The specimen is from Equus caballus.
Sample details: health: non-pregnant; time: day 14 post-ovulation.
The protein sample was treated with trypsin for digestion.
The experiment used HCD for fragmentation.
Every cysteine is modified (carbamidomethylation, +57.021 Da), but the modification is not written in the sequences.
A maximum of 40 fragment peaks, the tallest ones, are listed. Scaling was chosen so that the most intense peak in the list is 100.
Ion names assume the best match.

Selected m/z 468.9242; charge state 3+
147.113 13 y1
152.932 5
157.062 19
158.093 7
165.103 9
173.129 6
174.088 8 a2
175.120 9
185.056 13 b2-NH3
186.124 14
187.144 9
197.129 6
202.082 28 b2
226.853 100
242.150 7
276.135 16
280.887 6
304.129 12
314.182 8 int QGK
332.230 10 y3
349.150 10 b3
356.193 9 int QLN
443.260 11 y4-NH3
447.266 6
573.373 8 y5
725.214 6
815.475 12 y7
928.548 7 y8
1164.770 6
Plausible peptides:
* SNFQLNQLQGKK (0.99)
Intensity explained: 36%
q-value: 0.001
Observed mass: 1403.751 Da
Cleavage: one end was not made by the enzyme
Order taken from the database: S1-N2, N6-Q7, L8-Q9, G10-K11